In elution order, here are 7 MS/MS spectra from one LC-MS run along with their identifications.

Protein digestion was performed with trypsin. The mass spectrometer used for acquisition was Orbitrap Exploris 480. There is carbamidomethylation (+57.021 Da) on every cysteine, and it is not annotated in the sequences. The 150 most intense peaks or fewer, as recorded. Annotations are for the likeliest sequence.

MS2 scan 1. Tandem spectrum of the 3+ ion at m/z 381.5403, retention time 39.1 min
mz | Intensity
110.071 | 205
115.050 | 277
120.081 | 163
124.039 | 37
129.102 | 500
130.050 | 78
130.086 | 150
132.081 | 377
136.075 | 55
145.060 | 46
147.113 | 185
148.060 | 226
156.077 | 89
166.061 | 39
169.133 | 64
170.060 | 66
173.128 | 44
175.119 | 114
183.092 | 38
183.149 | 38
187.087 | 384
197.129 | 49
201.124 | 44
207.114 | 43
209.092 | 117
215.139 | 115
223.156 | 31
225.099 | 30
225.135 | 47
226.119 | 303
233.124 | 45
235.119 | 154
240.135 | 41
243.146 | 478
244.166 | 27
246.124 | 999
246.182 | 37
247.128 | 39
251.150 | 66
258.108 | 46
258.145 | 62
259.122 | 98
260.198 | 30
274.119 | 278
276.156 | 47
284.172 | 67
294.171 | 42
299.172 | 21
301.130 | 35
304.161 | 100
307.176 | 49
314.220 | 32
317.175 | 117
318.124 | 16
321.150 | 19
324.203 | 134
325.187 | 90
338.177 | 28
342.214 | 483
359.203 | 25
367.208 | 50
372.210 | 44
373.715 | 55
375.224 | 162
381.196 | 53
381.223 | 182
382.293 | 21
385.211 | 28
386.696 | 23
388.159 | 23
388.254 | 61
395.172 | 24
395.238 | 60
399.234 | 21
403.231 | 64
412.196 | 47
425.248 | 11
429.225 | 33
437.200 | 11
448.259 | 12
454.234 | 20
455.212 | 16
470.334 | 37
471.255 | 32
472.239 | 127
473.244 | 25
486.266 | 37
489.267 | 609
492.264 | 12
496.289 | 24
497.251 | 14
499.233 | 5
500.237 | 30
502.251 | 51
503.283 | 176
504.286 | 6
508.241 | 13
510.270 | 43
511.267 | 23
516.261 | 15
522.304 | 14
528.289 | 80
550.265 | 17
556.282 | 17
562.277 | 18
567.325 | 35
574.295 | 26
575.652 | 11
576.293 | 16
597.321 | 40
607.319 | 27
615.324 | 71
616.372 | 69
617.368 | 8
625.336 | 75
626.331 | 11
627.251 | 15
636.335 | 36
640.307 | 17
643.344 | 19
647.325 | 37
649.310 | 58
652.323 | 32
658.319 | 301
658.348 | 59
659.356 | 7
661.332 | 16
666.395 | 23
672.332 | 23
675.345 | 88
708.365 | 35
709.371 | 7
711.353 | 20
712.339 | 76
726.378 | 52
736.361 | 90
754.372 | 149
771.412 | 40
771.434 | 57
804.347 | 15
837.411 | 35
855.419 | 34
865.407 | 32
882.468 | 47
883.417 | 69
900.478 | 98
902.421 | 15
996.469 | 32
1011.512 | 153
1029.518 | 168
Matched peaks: 147.113 y1+ | 276.156 y2+ | 502.251 y4+ | 658.348 y5+ | 771.434 y6+ | 900.478 y7+ | 1029.518 y8+ | 129.102 y1-H2O+ | 130.086 y1-NH3+ | 258.145 y2-H2O+ | 882.468 y7-H2O+ | 1011.512 y8-H2O+ | 215.139 a2+ | 659.356 y5+ isotope
Candidate: LEEIRPEEK
Confidence: 90%

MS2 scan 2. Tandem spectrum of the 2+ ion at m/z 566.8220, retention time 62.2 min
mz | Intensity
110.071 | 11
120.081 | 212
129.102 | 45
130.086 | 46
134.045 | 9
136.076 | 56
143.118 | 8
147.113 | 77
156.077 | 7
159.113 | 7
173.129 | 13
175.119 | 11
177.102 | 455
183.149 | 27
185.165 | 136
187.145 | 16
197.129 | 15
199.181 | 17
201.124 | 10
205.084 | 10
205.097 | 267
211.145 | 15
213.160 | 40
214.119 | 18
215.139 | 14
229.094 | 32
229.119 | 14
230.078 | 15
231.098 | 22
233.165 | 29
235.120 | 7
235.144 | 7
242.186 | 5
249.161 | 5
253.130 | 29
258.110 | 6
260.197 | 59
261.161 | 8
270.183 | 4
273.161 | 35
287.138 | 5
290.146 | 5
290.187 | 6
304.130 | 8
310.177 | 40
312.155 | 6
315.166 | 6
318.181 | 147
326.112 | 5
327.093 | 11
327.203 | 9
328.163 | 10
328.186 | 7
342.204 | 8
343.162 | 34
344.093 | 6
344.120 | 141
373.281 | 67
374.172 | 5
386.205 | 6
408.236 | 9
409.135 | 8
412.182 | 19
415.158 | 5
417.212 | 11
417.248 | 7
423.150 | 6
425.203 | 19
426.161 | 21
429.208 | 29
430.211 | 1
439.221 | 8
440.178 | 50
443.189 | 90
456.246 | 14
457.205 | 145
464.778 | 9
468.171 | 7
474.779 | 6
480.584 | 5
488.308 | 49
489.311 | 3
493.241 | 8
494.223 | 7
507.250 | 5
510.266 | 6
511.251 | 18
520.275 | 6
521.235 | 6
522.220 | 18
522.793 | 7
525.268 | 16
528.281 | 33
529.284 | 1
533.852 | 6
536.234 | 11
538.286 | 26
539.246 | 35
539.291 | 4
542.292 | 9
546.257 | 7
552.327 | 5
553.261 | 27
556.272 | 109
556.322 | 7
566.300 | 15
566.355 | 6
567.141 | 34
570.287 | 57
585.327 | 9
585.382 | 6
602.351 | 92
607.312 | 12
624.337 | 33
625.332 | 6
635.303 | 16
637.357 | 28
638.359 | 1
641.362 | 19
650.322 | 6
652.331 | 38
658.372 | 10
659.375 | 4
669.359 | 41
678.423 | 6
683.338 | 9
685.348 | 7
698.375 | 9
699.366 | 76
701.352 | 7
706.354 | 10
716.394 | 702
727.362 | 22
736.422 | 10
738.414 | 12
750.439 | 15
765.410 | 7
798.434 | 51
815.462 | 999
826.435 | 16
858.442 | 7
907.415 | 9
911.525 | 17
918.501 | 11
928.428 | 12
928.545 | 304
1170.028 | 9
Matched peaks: 147.113 y1+ | 260.197 y2+ | 373.281 y3+ | 488.308 y4+ | 602.351 y5+ | 716.394 y6+ | 815.462 y7+ | 408.236 y7++ | 928.545 y8+ | 464.778 y8++ | 205.097 b2+ | 318.181 b3+ | 417.248 b4+ | 129.102 y1-H2O+ | 130.086 y1-NH3+ | 242.186 y2-H2O+ | 585.327 y5-NH3+ | 699.366 y6-NH3+ | 798.434 y7-NH3+ | 911.525 y8-NH3+ | 177.102 a2+ | 290.187 a3+ | 185.165 IV-CO internal | 201.124 DL-CO internal | 213.160 IV internal | 214.119 VN internal | 229.094 NN internal | 229.119 DL internal | 230.078 ND internal | 233.165 FI-CO internal | 261.161 FI internal | 327.203 IVN internal | 328.163 VNN internal | 342.204 DLL internal | 343.162 NDL internal | 344.120 NND internal | 443.189 VNND internal | 456.246 NDLL internal | 457.205 NNDL internal | 120.081 imm F | 489.311 y4+ isotope
Candidate: GFIVNNDLLK
Confidence: 99%

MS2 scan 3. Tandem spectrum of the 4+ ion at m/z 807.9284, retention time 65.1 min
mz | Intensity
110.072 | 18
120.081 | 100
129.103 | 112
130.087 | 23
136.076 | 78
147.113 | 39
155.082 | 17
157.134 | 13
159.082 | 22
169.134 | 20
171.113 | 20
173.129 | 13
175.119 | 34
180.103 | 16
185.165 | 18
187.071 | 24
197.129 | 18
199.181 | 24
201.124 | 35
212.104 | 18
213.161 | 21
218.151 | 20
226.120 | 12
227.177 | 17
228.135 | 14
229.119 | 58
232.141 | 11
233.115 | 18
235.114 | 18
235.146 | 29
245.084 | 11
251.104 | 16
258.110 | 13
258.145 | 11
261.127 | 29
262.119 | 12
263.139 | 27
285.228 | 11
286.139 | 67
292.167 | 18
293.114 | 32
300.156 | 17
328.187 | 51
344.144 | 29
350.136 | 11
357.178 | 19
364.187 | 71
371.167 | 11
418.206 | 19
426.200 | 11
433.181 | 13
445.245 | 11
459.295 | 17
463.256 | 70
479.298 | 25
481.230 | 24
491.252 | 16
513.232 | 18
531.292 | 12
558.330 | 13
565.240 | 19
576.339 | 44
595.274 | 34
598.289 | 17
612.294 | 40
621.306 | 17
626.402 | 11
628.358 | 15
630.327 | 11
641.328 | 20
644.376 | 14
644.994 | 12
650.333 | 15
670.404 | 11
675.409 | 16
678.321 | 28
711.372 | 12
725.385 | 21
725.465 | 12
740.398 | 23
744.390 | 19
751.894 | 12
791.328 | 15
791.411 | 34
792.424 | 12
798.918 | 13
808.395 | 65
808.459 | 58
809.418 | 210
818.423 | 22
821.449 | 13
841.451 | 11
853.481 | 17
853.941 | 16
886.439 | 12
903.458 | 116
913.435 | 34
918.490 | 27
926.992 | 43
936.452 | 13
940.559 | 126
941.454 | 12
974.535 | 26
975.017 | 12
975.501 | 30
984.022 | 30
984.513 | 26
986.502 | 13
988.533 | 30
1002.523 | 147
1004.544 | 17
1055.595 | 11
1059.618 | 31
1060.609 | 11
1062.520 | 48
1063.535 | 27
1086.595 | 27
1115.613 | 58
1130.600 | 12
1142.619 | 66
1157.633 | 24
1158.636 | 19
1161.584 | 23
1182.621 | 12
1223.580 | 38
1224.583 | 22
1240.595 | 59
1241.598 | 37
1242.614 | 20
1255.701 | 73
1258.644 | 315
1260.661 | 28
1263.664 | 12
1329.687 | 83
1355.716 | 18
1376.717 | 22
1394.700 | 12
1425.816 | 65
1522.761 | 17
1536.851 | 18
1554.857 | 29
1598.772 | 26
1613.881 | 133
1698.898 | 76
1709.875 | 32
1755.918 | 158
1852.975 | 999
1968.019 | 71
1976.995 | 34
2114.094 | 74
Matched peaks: 147.113 y1+ | 218.151 y2+ | 459.295 y4+ | 940.559 y8+ | 1055.595 y9+ | 1142.619 y10+ | 1255.701 y11+ | 628.358 y11++ | 1425.816 y13+ | 1554.857 y14+ | 821.449 y15++ | 1698.898 y16+ | 1755.918 y17+ | 1852.975 y18+ | 926.992 y18++ | 984.022 y19++ | 2114.094 y20+ | 263.139 b2+ | 903.458 b8+ | 1002.523 b9+ | 1115.613 b10+ | 1376.717 b12+ | 129.103 y1-H2O+ | 130.087 y1-NH3+ | 201.124 y2-NH3+ | 1536.851 y14-H2O+ | 841.451 y16-NH3++ | 918.490 y18-NH3++ | 975.017 y19-H2O++ | 975.501 y19-NH3++ | 886.439 b8-NH3+ | 235.146 a2+ | 974.535 a9+ | 155.082 PG internal | 171.113 GI internal | 185.165 VI-CO internal | 187.071 EG internal | 199.181 II-CO internal | 212.104 NP internal | 213.161 VI internal | 227.177 II internal | 228.135 QV internal | 229.119 DL internal | 262.119 FN internal | 292.167 YK internal | 300.156 EGI internal | 357.178 DQI internal | 513.232 PTEGQ internal | 120.081 imm F | 136.076 imm Y
Candidate: VYKPTEGQVIFNPGGSEGIISDLRPDQIAK
Confidence: 99%

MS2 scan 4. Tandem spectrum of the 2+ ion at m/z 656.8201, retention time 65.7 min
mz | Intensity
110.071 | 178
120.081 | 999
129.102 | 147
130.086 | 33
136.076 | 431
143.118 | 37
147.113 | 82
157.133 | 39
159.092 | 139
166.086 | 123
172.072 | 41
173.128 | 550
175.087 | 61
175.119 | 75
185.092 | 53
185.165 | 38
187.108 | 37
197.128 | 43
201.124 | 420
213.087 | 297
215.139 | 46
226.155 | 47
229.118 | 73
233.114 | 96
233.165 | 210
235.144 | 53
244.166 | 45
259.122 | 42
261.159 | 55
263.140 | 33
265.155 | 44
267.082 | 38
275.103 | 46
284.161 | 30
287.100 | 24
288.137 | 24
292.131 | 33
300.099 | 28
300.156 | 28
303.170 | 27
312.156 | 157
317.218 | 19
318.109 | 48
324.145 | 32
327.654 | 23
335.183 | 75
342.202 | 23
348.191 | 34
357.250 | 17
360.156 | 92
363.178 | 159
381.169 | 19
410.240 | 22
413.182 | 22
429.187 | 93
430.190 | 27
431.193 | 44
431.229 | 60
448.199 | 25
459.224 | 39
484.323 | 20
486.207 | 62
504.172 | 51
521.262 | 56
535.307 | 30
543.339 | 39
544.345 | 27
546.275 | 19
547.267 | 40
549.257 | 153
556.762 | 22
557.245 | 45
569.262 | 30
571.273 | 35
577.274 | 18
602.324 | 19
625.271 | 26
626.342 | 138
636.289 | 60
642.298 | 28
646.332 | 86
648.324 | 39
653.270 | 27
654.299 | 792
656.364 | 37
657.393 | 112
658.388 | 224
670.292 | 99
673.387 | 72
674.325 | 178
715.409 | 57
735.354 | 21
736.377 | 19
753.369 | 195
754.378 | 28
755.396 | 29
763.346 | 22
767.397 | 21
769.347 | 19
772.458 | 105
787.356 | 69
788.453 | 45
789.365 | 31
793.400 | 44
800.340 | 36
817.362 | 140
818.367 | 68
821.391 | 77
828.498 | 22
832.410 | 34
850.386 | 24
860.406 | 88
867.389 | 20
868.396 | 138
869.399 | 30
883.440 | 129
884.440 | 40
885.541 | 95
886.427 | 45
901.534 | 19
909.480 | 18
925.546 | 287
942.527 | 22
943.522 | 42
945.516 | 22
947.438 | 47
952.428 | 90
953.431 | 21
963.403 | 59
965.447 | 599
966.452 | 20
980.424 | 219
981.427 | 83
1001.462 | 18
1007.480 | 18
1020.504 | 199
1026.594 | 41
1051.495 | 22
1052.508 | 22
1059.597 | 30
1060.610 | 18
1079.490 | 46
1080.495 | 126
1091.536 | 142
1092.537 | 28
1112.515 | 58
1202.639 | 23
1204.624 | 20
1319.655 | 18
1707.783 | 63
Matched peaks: 292.131 y2+ | 429.187 y3+ | 486.207 y4+ | 557.245 y5+ | 654.299 y6+ | 327.654 y6++ | 753.369 y7+ | 868.396 y8+ | 965.447 y9+ | 1112.515 y10+ | 556.762 y10++ | 201.124 b2+ | 348.191 b3+ | 636.289 y6-H2O+ | 735.354 y7-H2O+ | 850.386 y8-H2O+ | 947.438 y9-H2O+ | 173.128 a2+ | 185.092 PD-CO internal | 197.128 VP internal | 213.087 PD internal | 233.165 IF-CO internal | 261.159 IF internal | 312.156 PDV internal | 324.145 HW internal | 360.156 FPD internal | 363.178 PAGH internal | 381.169 GHW internal | 459.224 FPDV internal | 549.257 PAGHW internal | 110.071 imm H | 120.081 imm F | 159.092 imm W | 430.190 y3+ isotope | 754.378 y7+ isotope | 869.399 y8+ isotope | 966.452 y9+ isotope
Candidate: SIFPDVPAGHWS
Confidence: 99%

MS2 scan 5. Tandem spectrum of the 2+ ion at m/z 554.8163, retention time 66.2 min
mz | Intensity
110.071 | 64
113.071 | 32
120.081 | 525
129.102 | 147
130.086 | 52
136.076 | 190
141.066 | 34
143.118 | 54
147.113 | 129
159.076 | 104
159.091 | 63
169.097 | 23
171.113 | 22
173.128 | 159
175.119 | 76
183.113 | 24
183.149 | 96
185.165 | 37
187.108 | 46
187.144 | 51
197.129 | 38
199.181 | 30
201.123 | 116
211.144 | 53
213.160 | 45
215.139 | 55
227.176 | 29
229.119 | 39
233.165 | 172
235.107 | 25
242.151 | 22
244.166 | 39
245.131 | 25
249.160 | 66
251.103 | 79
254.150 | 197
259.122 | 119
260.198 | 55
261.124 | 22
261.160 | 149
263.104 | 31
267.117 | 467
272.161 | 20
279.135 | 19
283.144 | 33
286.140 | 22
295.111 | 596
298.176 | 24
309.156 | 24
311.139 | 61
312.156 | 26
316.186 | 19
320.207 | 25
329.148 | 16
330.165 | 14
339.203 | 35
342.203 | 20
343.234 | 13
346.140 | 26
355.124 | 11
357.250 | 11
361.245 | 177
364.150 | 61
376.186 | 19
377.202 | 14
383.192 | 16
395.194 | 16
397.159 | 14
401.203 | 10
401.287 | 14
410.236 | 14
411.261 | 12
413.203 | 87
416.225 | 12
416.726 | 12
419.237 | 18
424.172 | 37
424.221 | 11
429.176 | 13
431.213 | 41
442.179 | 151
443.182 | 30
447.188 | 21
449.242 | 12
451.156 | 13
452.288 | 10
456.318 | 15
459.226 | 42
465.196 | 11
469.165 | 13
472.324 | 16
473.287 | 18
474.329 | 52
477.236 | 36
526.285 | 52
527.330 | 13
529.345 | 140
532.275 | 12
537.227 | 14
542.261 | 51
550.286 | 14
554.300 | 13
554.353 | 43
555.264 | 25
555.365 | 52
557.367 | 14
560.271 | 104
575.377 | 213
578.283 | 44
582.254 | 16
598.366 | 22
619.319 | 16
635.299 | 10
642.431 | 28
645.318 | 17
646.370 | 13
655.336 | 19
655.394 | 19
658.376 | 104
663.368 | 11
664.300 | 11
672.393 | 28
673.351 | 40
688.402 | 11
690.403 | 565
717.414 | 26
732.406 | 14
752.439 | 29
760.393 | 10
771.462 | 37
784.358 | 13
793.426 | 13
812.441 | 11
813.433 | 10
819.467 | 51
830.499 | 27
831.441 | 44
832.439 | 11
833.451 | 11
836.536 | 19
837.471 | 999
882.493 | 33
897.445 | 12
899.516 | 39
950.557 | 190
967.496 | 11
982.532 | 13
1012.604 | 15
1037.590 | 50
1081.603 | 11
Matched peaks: 147.113 y1+ | 260.198 y2+ | 361.245 y3+ | 474.329 y4+ | 575.377 y5+ | 690.403 y6+ | 837.471 y7+ | 419.237 y7++ | 950.557 y8+ | 1037.590 y9+ | 159.076 b2+ | 272.161 b3+ | 635.299 b6+ | 129.102 y1-H2O+ | 130.086 y1-NH3+ | 343.234 y3-H2O+ | 456.318 y4-H2O+ | 557.367 y5-H2O+ | 672.393 y6-H2O+ | 819.467 y7-H2O+ | 410.236 y7-H2O++ | 141.066 b2-H2O+ | 254.150 b3-H2O+ | 244.166 a3+ | 173.128 SL-CO internal | 183.113 SL-H2O internal | 187.144 TI-CO internal | 197.129 TI-H2O internal | 201.123 SL internal | 215.139 TI internal | 233.165 LF-CO internal | 235.107 FD-CO internal | 261.160 LF internal | 263.104 FD internal | 298.176 TIT-H2O internal | 312.156 DTI-H2O internal | 316.186 TIT internal | 330.165 DTI internal | 346.140 FDT-H2O internal | 364.150 FDT internal | 376.186 LFD internal | 431.213 DTIT internal | 477.236 LFDT internal | 120.081 imm F
Candidate: ASLFDTITIK
Confidence: 99%

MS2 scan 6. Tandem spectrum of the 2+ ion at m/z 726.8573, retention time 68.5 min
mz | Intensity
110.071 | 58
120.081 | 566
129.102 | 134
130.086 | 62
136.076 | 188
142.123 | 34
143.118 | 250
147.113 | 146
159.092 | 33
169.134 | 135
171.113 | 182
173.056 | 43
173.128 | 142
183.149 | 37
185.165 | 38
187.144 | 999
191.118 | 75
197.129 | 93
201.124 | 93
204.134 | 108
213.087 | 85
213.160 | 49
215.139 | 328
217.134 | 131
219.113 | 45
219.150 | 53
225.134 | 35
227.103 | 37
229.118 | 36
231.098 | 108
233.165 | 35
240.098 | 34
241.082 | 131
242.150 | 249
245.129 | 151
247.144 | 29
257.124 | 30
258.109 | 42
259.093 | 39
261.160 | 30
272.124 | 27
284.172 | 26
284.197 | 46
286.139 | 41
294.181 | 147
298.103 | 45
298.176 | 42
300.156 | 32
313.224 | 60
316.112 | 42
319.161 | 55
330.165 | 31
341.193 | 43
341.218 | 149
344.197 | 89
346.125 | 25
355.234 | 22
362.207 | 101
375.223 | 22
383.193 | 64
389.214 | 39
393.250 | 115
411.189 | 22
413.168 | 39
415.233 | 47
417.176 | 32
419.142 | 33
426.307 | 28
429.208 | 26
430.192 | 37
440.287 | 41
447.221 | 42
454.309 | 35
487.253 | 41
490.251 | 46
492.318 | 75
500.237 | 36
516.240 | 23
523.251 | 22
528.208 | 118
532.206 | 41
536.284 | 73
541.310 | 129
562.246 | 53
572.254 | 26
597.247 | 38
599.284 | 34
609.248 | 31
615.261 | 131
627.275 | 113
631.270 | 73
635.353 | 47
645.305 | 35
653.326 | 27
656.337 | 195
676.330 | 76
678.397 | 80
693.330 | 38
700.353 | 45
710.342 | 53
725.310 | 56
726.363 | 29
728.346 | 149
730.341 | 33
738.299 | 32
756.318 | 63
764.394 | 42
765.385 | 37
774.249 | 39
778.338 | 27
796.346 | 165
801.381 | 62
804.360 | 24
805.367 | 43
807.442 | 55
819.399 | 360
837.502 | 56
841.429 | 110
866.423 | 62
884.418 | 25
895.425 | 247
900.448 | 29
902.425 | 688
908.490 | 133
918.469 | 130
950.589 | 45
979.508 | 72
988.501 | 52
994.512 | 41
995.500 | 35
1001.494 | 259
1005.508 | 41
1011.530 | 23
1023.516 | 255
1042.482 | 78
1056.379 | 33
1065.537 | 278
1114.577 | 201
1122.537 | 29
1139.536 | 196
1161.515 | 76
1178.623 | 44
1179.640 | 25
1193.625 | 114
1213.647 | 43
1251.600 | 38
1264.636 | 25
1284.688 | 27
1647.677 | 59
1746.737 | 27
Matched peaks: 147.113 y1+ | 294.181 y2+ | 393.250 y3+ | 492.318 y4+ | 678.397 y5+ | 807.442 y6+ | 908.490 y7+ | 1023.516 y8+ | 1193.625 y10+ | 259.093 b2+ | 316.112 b3+ | 129.102 y1-H2O+ | 130.086 y1-NH3+ | 1005.508 y8-H2O+ | 653.326 y11-NH3++ | 241.082 b2-H2O+ | 298.103 b3-H2O+ | 411.189 b4-H2O+ | 231.098 a2+ | 120.081 imm F | 159.092 imm W
Candidate: EEGLDTEWVVFK via the M+1 peak
Confidence: 99%

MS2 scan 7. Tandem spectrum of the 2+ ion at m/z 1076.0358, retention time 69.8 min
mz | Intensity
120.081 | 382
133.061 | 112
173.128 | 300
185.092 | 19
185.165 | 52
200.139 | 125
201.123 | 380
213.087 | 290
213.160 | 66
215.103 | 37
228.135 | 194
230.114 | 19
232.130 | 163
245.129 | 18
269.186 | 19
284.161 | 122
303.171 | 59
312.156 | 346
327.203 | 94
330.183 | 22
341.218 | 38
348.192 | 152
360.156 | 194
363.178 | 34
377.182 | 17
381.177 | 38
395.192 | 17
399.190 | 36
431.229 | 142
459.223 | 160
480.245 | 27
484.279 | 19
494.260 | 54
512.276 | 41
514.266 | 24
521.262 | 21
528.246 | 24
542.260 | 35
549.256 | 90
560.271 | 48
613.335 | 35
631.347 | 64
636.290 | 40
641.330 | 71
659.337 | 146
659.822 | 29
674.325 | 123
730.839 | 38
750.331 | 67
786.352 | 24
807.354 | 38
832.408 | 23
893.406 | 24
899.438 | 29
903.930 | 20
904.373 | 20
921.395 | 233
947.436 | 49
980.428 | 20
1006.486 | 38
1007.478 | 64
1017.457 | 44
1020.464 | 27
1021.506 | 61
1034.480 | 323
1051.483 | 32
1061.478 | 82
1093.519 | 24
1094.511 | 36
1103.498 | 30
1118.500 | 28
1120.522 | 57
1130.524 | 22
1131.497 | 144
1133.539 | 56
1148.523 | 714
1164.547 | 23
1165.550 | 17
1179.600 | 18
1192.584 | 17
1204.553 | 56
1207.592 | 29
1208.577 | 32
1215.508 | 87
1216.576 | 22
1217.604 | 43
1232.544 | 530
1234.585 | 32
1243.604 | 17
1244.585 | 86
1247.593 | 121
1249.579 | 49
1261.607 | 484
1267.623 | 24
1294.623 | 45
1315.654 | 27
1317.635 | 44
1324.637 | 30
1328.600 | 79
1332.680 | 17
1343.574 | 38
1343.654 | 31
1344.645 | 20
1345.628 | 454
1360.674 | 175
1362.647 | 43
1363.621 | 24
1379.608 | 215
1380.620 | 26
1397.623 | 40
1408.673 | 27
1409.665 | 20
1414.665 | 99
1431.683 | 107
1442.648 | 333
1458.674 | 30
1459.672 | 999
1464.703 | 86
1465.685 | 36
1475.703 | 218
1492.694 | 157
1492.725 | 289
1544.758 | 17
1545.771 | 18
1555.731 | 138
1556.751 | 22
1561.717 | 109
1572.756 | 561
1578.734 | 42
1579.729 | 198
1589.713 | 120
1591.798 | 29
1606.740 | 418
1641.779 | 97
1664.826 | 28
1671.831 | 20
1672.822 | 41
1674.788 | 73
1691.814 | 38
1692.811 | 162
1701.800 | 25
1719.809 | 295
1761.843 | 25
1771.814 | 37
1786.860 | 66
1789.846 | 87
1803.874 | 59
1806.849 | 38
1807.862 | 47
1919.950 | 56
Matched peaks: 133.061 y1+ | 232.130 y2+ | 1267.623 y11+ | 1324.637 y12+ | 1492.725 y14+ | 1591.798 y15+ | 1803.874 y17+ | 201.123 b2+ | 348.192 b3+ | 560.271 b5+ | 659.337 b6+ | 1021.506 b10+ | 1207.592 b11+ | 1294.623 b12+ | 1408.673 b13+ | 1465.685 b14+ | 1579.729 b15+ | 1692.811 b16+ | 1806.849 b17+ | 903.930 b17++ | 1919.950 b18+ | 215.103 y2-NH3+ | 327.203 y3-H2O+ | 1475.703 y14-NH3+ | 1786.860 y17-NH3+ | 330.183 b3-H2O+ | 542.260 b5-H2O+ | 641.330 b6-H2O+ | 1561.717 b15-H2O+ | 1674.788 b16-H2O+ | 173.128 a2+ | 631.347 a6+ | 1179.600 a11+ | 1664.826 a16+ | 312.156 PDV internal | 341.218 INI internal | 360.156 FPD internal | 363.178 PAGH internal | 459.223 FPDV internal | 480.245 PDVPA internal | 549.256 PAGHW internal | 636.290 PAGHWS internal | 120.081 imm F | 1409.665 b13+ isotope | 1807.862 b17+ isotope
Candidate: SIFPDVPAGHWSNGNINIVN
Confidence: 99%